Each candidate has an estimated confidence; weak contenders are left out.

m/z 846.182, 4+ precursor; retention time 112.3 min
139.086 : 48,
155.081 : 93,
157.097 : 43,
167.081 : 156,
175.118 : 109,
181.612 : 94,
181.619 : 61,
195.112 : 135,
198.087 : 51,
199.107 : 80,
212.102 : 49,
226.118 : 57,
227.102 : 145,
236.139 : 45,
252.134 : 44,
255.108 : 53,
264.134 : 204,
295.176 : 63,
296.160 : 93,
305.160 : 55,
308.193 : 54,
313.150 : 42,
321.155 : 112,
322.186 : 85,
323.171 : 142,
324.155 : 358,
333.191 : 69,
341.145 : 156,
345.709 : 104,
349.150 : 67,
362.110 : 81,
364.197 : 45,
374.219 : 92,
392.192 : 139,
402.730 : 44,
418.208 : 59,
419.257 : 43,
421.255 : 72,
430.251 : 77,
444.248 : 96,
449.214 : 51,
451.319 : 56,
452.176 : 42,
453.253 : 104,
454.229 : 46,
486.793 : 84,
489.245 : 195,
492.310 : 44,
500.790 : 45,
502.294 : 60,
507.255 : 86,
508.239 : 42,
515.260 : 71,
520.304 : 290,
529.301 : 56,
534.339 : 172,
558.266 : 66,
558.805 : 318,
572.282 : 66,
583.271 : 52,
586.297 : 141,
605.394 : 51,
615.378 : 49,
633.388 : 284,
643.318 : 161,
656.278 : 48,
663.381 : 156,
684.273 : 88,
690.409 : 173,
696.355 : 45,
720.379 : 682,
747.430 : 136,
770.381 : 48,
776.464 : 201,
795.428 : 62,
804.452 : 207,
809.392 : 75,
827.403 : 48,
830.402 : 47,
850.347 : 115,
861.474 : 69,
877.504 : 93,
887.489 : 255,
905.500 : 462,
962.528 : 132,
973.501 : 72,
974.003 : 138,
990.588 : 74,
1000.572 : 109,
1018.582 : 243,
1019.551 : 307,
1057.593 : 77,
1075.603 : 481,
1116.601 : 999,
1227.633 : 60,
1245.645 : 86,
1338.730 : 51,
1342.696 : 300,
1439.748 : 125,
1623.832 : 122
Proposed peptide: (tmtpro)-GGTLGGGT(ph)LGPPSPPGAPSPPEPGGEIELVFR (confidence 0.65); alternatively (tmtpro)-GGTLGGGTLGPPS(ph)PPGAPSPPEPGGEIELVFR (confidence 0.35)
The site of the modification is ambiguous.
Source protein: E3 ubiquitin-protein ligase RING1 (RING1, Q06587); Protein positions: 236-267; Organism: Homo sapiens; Precursor neutral mass: 3380.699 Da
Identified fragments, assuming the first:
ion	m/z
y1	175.12
y2	322.19
y3	421.26
y4	534.34
y5	663.38
y6	776.46
y7	905.50
y7^2	453.25
y8	962.53
y9	1019.55
y10	1116.60
y10^2	558.81
y11	1245.65
y12	1342.70
y13	1439.75
y13^2	720.38
y15	1623.83
y19^2	973.50
b2	419.26
b3	520.30
b4	633.39
b5	690.41
b6	747.43
b7	804.45
y2-NH3	305.16
y7-H2O^2	444.25
y11-H2O	1227.63
b3-H2O	502.29
b4-H2O	615.38
b8-H3PO4	887.49
b9-H3PO4	1000.57
b10-H3PO4	1057.59
b13-H3PO4	1338.73
a3	492.31
a4	605.39
internal GP	155.08
internal PP	195.11
internal PE-CO	199.11
internal PGG	212.10
internal PGA	226.12
internal PE	227.10
internal GPP	252.13
internal GAPS	313.15
internal PPGA	323.17
internal PPE	324.16
internal EPGG	341.15
internal PGGEI	454.23
internal PSPPGA	507.26
internal PSPPE	508.24
internal PGGEIE	583.27
y19^2 iso1	974.00

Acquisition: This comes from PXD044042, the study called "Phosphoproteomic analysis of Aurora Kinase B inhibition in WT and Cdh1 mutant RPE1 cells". The sample derives from Homo sapiens. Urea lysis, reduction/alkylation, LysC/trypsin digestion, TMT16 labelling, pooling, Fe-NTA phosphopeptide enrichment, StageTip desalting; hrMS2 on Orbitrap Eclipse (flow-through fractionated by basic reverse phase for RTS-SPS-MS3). Conditions of this sample: strain: RPE1; material: cells; tmt mix: wild type and Cdh1 mutant, barasertib and untreated. The protein sample was treated with trypsin for digestion. The peptide ions were fragmented by HCD; the mass spectrometer was Orbitrap Eclipse.